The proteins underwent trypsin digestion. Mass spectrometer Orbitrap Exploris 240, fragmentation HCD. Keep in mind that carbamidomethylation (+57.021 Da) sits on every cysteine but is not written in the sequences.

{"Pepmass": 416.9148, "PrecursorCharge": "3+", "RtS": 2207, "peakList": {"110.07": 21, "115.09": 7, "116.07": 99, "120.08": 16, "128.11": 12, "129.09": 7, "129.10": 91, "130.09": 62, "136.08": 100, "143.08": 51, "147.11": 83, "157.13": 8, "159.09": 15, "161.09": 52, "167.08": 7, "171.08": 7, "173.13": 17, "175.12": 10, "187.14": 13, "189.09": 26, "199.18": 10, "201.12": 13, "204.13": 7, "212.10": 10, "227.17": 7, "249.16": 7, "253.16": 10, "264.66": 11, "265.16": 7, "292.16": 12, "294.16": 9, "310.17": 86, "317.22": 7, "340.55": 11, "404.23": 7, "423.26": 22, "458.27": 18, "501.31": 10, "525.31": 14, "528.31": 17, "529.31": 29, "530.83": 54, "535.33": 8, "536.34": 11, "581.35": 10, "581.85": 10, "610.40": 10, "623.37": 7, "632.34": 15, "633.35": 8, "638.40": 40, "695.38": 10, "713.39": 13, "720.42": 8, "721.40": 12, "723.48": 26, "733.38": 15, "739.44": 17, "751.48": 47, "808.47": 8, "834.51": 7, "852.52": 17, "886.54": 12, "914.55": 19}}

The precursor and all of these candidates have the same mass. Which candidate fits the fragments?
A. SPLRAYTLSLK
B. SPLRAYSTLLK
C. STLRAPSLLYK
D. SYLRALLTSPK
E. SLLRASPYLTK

Option C. Number of matched b and y ions: 3 for A, 4 for B, 13 for C, 2 for D and 3 for E.

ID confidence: very strong, 99%
Identified fragments:
ion	m/z
y1	147.11
y2	310.17
y3	423.26
y4	536.34
y5	623.37
y6	720.42
y9 2+	530.83
y10 2+	581.35
b2	189.09
b4	458.27
b5	529.31
b5 2+	265.16
b7	713.39
y1-H2O	129.10
y1-NH3	130.09
y2-H2O	292.16
b2-H2O	171.08
b7-H2O	695.38
b8-H2O	808.47
a2	161.09
a5	501.31
internal-SL-CO	173.13
internal-LL-CO	199.18
internal-SL	201.12
internal-LL	227.17
imm. Y	136.08
y10 2+ 13C	581.85